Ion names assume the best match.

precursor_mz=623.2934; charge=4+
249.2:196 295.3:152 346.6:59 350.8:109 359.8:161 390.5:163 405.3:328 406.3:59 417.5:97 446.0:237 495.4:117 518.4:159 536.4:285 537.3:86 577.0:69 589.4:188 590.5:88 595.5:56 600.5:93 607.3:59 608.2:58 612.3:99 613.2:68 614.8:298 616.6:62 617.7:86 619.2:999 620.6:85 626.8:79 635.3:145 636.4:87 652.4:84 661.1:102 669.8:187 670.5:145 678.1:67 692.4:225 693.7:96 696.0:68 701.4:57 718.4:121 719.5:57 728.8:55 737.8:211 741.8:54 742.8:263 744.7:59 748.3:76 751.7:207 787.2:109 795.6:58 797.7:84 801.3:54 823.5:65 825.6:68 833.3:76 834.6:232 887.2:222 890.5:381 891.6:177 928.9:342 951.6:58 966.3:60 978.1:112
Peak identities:
518.4: y(4)
589.4: y(5) +A
295.3: y(5) 2+
718.4: y(6) +E
359.8: y(6) 2+
833.3: y(7) +D
417.5: y(7) 2+
890.5: y(8) +G
446.0: y(8) 2+
577.0: y(10) 2+ +YV
620.6: y(11) 2+ +S
678.1: y(12) 2+ +D
741.8: y(13) 2+ +K
834.6: y(15) 2+ +GQ
928.9: y(17) 2+ +GM
249.2: b(2) +HQ[-17.0265]
405.3: b(4) +GV
536.4: b(5) +M
635.3: b(6) +V
692.4: b(7) +G
823.5: b(8) +M
669.8: b(13) 2+
751.7: b(14) 2+ +Y
887.2: b(17) 2+ +VGD
951.6: b(18) 2+ +E
825.6: y(15)-H2O 2+
978.1: y(18) 2+ or b(19)-H2O 2+
619.2: prec-H2O 4+
406.3: b(4) isotope
537.3: b(5) isotope
590.5: y(5) isotope
719.5: y(6) isotope
891.6: y(8) isotope
Top candidate: HQ[-17.0265]GVMVGMGQKDSYVGDEAQSKR
Reliability: leaning

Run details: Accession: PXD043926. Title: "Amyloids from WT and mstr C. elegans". The sample derives from Caenorhabditis elegans. Sample conditions: strain: N2; genotype: wild type; material: whole worms; time: young adult; extract: amyloid enrichment (water-recovered, NaCl-precipitated insoluble fraction). Digestion was done with trypsin. Setup: Orbitrap Fusion Lumos, HCD. Fragment tolerance: 0.5 m/z.